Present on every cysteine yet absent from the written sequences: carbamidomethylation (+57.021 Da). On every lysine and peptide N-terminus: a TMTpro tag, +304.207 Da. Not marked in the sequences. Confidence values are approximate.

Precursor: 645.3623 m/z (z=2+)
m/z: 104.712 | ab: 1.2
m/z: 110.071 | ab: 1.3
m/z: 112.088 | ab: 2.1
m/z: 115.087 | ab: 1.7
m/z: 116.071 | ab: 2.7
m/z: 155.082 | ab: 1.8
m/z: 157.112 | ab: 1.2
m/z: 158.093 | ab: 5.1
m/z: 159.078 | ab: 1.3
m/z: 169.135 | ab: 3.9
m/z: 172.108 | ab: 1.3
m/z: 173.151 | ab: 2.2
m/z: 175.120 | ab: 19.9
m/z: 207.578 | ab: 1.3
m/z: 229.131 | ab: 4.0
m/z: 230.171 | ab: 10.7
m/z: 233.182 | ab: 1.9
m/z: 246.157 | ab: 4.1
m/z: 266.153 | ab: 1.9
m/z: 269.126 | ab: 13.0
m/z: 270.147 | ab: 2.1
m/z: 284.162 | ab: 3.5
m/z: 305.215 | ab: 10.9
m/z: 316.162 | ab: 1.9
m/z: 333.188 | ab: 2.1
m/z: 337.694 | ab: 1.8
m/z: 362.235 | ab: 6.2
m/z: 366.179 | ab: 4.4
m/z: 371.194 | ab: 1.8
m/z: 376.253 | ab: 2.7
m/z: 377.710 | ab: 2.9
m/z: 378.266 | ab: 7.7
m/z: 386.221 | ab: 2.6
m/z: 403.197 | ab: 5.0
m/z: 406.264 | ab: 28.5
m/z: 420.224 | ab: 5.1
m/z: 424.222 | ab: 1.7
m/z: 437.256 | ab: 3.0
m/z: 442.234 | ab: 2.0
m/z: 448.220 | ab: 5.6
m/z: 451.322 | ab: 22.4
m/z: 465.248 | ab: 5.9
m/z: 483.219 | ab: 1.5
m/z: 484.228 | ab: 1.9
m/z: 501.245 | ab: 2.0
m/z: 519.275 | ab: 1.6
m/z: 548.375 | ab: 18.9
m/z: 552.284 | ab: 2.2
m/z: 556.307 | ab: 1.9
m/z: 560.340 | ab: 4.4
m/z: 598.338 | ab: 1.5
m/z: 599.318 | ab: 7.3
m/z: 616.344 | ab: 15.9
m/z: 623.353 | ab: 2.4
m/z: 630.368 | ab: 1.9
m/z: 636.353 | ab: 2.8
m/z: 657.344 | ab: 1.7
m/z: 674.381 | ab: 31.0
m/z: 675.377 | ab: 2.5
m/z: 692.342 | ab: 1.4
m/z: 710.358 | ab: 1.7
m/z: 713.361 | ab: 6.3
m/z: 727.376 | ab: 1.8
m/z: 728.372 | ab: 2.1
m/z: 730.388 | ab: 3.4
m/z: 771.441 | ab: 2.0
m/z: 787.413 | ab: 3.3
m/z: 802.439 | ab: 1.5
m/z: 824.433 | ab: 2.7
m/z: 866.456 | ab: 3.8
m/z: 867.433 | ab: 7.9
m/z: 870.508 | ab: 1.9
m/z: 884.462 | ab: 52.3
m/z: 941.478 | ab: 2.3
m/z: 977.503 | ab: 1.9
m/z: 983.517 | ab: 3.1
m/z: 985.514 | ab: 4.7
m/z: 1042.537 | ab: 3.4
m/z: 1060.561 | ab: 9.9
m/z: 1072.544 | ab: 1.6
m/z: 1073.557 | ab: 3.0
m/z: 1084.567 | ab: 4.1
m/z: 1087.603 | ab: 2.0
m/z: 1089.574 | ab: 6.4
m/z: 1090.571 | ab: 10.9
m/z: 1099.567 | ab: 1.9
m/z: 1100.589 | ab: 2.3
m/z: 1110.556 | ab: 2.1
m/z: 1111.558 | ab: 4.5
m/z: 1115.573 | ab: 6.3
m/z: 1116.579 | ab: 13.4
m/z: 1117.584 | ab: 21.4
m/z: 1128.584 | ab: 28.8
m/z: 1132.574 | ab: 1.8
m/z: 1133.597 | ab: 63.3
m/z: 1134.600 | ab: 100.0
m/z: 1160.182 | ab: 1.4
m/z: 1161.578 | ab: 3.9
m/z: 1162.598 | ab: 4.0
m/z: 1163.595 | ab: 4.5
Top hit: TPGNPVSSAR (99%)
Mods: only the fixed ones | Formula: C48[13C]7H93N15[15N]2O18 | Calculated mass: 1288.7060 Da | Explained intensity: 38% | Bonds covered: 9 of 9 | Protein: CLIP-associating protein 2 (Clasp2, Q8BRT1) | Organism: Mus musculus | Measured neutral mass: 1288.710 Da
Identified fragments: 112.09: Imm-R-17, 158.09: y_1-17, 175.12: y_1, 229.13: y_2-17, 246.16: y_2, 266.15: int(PVS-18), 269.13: int(PGN), 284.16: int(PVS), 305.22: cleaved tag, 316.16: y_3-17, 333.19: y_3, 366.18: int(PGNP), 371.19: int(PVSS), 378.27: a_1, 403.20: y_4-17, 406.26: b_1, 420.22: y_4, 442.23: int(PVSSA), 465.25: int(PGNPV), 552.28: int(PGNPVS), 560.34: b_3, 598.34: y_6-18, 599.32: y_6-17, 616.34: y_6, 636.35: precursor-18(2+), 674.38: b_4, 713.36: y_7-17, 730.39: y_7, 771.44: b_5, 787.41: y_8, 866.46: y_9-18, 867.43: y_9-17, 870.51: b_6, 884.46: y_9

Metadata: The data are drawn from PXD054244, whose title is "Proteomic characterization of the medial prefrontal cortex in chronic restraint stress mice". Source species: Mus musculus. Conditions of this sample: material: medial prefrontal cortex. Proteins were digested with trypsin. Instrument for these spectra: Orbitrap Fusion Lumos.